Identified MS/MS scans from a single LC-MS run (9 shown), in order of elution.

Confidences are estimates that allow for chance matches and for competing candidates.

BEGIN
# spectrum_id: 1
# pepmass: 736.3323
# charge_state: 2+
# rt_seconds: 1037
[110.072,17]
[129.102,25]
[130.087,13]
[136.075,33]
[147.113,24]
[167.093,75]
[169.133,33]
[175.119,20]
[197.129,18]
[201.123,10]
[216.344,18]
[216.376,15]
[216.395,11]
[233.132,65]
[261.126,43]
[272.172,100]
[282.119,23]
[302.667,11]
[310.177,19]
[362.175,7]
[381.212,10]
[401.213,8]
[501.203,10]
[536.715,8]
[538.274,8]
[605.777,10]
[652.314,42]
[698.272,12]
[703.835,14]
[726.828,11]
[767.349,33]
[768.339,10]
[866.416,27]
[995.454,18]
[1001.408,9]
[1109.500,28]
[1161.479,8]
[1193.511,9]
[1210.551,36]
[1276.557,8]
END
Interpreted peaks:
- 175.119: y(1) +R
- 272.172: y(2) +P
- 401.213: y(3) +E
- 538.274: y(4) +H
- 652.314: y(5) +N
- 767.349: y(6) +D
- 866.416: y(7) +V
- 995.454: y(8) +E
- 1109.500: y(9) +N
- 1210.551: y(10) +T
- 605.777: y(10)^2
- 261.126: b(2) +M[Oxidation]L
- 362.175: b(3) +T
- 1193.511: y(10)-NH3
- 197.129: b(2)-CH4SO
- 233.132: a(2)
- 703.835: p-CH4SO^2
- 726.828: p-H2O^2
- 110.072: Imm-H
Possible peptides:
#1 M[Oxidation]LTNEVDNHEPR at M+1 | 90%
Calculated monoisotopic mass: 1469.6569 Da
Share of listed intensity explained: 57%

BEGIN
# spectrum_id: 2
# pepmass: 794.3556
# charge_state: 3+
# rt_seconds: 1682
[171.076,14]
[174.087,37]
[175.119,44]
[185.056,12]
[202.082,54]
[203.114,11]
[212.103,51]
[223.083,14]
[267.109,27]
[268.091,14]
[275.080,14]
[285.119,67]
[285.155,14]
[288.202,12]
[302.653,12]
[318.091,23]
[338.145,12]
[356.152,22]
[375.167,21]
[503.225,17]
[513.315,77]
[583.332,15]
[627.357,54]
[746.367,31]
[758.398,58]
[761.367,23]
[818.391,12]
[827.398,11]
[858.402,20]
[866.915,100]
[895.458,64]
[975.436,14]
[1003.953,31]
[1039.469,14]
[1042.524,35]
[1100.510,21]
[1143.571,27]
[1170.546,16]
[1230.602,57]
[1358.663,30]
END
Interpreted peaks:
- 175.119: y(1) +R
- 288.202: y(2) +I
- 513.315: y(4) +PQ
- 627.357: y(5) +N
- 758.398: y(6) +M
- 895.458: y(7) +H
- 1042.524: y(8) +F
- 1143.571: y(9) +T
- 1230.602: y(10) +S
- 1358.663: y(11) +Q
- 761.367: y(12)^2 +Y
- 818.391: y(13)^2 +N
- 866.915: y(14)^2 +P
- 975.436: y(16)^2 +GC[Carbamidomethyl]
- 1003.953: y(17)^2 +G
- 1039.469: y(18)^2 +A
- 202.082: b(2) +NS
- 858.402: y(14)-NH3^2
- 185.056: b(2)-NH3
- 285.119: b(3)-H2O
- 356.152: b(4)-H2O
- 174.087: a(2)
- 212.103: internal PN
- 275.080: internal GGC[Carbamidomethyl]
- 375.167: internal PNY
- 503.225: internal PNYQ
Possible peptides:
#1 NSTAGGC[Carbamidomethyl]PNYQSTFHMNPQIR at M+1 | 99%
Calculated monoisotopic mass: 2379.0484 Da
Share of listed intensity explained: 80%

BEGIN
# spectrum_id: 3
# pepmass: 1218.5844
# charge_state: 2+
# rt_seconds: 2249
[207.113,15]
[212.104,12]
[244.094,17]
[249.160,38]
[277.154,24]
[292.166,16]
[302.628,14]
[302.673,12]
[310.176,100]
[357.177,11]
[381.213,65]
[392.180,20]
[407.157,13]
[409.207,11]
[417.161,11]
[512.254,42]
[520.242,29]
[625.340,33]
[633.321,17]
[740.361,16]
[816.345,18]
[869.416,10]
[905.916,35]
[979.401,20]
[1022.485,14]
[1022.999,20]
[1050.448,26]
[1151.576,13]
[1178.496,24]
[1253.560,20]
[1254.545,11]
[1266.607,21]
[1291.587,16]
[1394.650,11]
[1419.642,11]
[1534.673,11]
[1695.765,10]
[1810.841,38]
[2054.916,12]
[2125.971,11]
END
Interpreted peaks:
- 310.176: y(2) +YK
- 381.213: y(3) +A
- 512.254: y(4) +M
- 625.340: y(5) +L
- 740.361: y(6) +D
- 869.416: y(7) +E
- 1022.485: y(17)^2
- 277.154: b(2) +LY
- 392.180: b(3) +D
- 520.242: b(4) +Q
- 633.321: b(5) +L
- 1151.576: b(9)
- 1266.607: b(10) +D
- 1394.650: b(11) +Q
- 1695.765: b(14) +TAE
- 1810.841: b(15) +D
- 905.916: b(15)^2
- 2054.916: b(17) +LM
- 2125.971: b(18) +A
- 292.166: y(2)-H2O
- 249.160: a(2)
- 244.094: internal DQ
- 357.177: internal DQL
- 407.157: internal YDQ
- 417.161: internal TAED
Possible peptides:
#1 LYDQLQAYRDQTAEDLMAYK at M+1 | 99%
Calculated monoisotopic mass: 2434.1475 Da
Share of listed intensity explained: 72%

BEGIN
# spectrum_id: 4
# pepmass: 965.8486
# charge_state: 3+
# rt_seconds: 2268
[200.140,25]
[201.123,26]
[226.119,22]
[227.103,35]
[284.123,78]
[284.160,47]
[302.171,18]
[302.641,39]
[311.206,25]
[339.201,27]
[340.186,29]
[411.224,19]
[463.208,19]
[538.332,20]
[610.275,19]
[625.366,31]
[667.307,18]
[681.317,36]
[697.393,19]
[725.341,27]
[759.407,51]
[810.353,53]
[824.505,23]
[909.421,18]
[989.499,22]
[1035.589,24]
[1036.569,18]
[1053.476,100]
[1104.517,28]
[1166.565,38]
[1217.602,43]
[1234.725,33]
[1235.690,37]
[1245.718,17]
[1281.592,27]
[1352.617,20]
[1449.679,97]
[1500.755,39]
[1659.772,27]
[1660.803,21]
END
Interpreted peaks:
- 463.208: y(3) +C[Carbamidomethyl]QR
- 610.275: y(4) +F
- 681.317: y(5) +A
- 810.353: y(6) +E
- 909.421: y(7) +V
- 1053.476: y(9) +SG
- 1166.565: y(10) +L
- 1281.592: y(11) +D
- 1352.617: y(12) +A
- 1449.679: y(13) +P
- 725.341: y(13)^2
- 200.140: b(2) +KA
- 538.332: b(6)
- 625.366: b(7) +S
- 824.505: b(9) +AK
- 1234.725: b(13)
- 340.186: b(8)-NH3^2
- 201.123: internal IS
- 226.119: internal PAG
- 227.103: internal PE
- 284.123: internal PAD
- 339.201: internal PAGI
- 411.224: internal PELA
Possible peptides:
#1 KAPAGISAKPELAPLPADLSGVEAFC[Carbamidomethyl]QR at M+2 | 99%
Calculated monoisotopic mass: 2892.5168 Da
Share of listed intensity explained: 63%

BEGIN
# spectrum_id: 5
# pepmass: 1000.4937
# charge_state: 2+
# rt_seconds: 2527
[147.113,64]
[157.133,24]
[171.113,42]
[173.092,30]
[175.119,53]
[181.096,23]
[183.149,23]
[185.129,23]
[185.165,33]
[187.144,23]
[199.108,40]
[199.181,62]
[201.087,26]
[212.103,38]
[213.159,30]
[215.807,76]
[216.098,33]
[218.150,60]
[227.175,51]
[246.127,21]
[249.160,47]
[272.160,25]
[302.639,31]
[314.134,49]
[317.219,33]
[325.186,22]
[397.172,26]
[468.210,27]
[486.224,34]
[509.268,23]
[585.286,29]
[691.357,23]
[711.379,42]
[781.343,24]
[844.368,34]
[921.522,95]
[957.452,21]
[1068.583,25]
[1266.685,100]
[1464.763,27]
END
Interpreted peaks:
- 175.119: y(1) +R
- 711.379: y(5)
- 921.522: y(7) +PL
- 1068.583: y(8) +F
- 1266.685: y(10) +PT
- 1464.763: y(12) +PT
Possible peptides:
#1 TDSSSGPTPTFPLPYYLR at M+1 | 90%
Calculated monoisotopic mass: 1997.9735 Da
Share of listed intensity explained: 23%

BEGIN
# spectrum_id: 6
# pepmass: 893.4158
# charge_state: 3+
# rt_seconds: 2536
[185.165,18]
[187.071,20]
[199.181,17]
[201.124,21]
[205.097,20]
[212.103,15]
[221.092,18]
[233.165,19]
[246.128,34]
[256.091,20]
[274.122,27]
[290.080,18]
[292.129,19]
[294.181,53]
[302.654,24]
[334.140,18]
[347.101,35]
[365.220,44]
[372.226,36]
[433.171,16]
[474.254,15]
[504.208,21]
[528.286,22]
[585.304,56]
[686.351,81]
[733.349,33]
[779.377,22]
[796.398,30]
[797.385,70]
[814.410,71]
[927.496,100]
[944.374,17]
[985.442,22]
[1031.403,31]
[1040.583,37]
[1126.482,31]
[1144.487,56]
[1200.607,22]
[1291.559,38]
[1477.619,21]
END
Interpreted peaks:
- 294.181: y(2) +FK
- 365.220: y(3) +A
- 528.286: y(4) +Y
- 585.304: y(5) +G
- 686.351: y(6) +T
- 814.410: y(7) +Q
- 927.496: y(8) +I
- 1040.583: y(9) +L
- 1200.607: y(10) +C[Carbamidomethyl]
- 221.092: b(2) +YG
- 944.374: b(8)
- 1031.403: b(9) +S
- 1144.487: b(10) +L
- 1291.559: b(11) +F
- 1477.619: b(13) +GE
- 796.398: y(7)-H2O
- 797.385: y(7)-NH3
- 1126.482: b(10)-H2O
- 187.071: internal GE
- 201.124: internal SL
- 205.097: internal FG
- 246.128: internal C[Carbamidomethyl]L-CO
- 274.122: internal C[Carbamidomethyl]L
- 290.080: internal EC[Carbamidomethyl]
- 292.129: internal GYA
- 334.140: internal FGE
- 347.101: internal GEC[Carbamidomethyl]
Possible peptides:
#1 YGNELDHDSLFGEC[Carbamidomethyl]LIQTGYAFK at M+1 | 99%
Calculated monoisotopic mass: 2676.2166 Da
Share of listed intensity explained: 78%

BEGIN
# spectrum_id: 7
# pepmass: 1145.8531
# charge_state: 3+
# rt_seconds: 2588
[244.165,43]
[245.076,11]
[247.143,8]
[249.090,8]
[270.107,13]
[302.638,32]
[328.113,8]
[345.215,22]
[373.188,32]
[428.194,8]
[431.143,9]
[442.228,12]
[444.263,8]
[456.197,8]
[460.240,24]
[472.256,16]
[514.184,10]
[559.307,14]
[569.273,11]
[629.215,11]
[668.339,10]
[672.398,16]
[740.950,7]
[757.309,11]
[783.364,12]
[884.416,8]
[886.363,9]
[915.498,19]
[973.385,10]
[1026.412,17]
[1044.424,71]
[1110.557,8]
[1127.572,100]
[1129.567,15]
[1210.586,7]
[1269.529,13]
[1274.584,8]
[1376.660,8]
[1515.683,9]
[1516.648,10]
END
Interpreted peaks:
- 244.165: y(2) +PK
- 345.215: y(3) +T
- 460.240: y(4) +D
- 559.307: y(5) +V
- 672.398: y(6) +L
- 915.498: y(8) +GW
- 1127.572: y(10) +PD
- 1274.584: y(11) +M[Oxidation]
- 757.309: b(6)
- 886.363: b(7) +E
- 973.385: b(8) +S
- 1044.424: b(9) +A
- 1269.529: b(11) +PQ
- 1515.683: b(13) +FV
- 442.228: y(4)-H2O
- 1110.557: y(10)-NH3
- 1026.412: b(9)-H2O
- 245.076: internal DE
- 247.143: internal FV
- 249.090: internal TM[Oxidation]
- 270.107: internal PDG
- 328.113: internal PDD
- 373.188: internal PQF
- 431.143: internal DEDA
- 472.256: internal PQFV
- 569.273: internal PDGWL
- 668.339: internal PDGWLV
Possible peptides:
#1 KPDDWDESAPQFVIDEDATM[Oxidation]PDGWLVDTPK at M+2 | 90%
Calculated monoisotopic mass: 3432.5344 Da
Share of listed intensity explained: 79%

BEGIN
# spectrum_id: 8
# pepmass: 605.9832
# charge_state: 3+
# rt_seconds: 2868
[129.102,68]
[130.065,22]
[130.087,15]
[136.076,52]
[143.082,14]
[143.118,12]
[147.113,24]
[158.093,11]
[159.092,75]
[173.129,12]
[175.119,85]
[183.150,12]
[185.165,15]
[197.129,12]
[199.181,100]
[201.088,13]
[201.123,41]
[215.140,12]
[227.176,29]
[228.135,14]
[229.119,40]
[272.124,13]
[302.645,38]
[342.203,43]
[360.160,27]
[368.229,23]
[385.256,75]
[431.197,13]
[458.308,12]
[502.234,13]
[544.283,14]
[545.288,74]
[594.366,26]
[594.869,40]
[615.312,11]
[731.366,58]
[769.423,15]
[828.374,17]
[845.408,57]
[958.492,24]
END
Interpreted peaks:
- 175.119: y(1) +R
- 385.256: y(3) +PL
- 545.288: y(4) +C[Carbamidomethyl]
- 731.366: y(5) +W
- 845.408: y(6) +N
- 958.492: y(7) +L
- 615.312: y(10)^2 +AAE
- 227.176: b(2) +LI
- 342.203: b(3) +D
- 158.093: y(1)-NH3
- 368.229: y(3)-NH3
- 199.181: a(2)
- 143.082: internal AA
- 201.088: internal AE
- 201.123: internal ID-CO
- 228.135: internal LN
- 229.119: internal ID
- 272.124: internal AAE
- 360.160: internal DLM
- 431.197: internal DLMA
- 159.092: Imm-W
Possible peptides:
#1 LIDLMAAELNWC[Carbamidomethyl]PLR at M+1 | 99%
Calculated monoisotopic mass: 1813.9219 Da
Share of listed intensity explained: 66%

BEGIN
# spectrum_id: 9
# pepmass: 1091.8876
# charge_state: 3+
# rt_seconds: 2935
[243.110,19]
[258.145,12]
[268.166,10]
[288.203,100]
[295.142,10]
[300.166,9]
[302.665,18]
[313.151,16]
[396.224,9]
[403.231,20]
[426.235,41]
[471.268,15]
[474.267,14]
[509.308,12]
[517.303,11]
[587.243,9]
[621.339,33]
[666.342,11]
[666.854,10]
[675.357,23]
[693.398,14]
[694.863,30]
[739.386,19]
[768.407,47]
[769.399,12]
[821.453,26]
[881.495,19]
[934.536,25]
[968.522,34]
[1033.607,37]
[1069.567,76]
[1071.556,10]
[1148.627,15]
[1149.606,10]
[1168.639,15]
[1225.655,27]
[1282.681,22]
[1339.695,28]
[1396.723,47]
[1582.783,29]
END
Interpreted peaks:
- 288.203: y(2) +LR
- 403.231: y(3) +D
- 474.267: y(4) +A
- 621.339: y(5) +F
- 768.407: y(6) +F
- 881.495: y(7) +L
- 968.522: y(8) +S
- 1069.567: y(9) +T
- 1168.639: y(10) +V
- 1225.655: y(11) +G
- 1282.681: y(12) +G
- 1339.695: y(13) +G
- 1396.723: y(14) +G
- 1582.783: y(16) +GE
- 426.235: b(4)
- 693.398: b(7) +PGL
- 821.453: b(8) +Q
- 934.536: b(9) +L
- 1033.607: b(10) +V
- 1148.627: b(11) +D
- 258.145: internal GVT
- 268.166: internal PGL
- 295.142: internal PSQ-H2O
- 313.151: internal PSQ
- 396.224: internal QPGL
- 509.308: internal PGLQL
Possible peptides:
#1 LPSQPGLQLVDNSGAAAAGEGGGGVTSLFFADLR at M+1 | 98%
Calculated monoisotopic mass: 3271.6473 Da
Share of listed intensity explained: 78%

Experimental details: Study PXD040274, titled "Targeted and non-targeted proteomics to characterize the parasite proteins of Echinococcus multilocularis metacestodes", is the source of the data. Origin (species): Echinococcus multilocularis. Experimental condition: material: metacestode vesicle tissue; method: nanoLC C18, Q Exactive, data-dependent label-free. Cleaved with trypsin. Note that fragmentation was by HCD.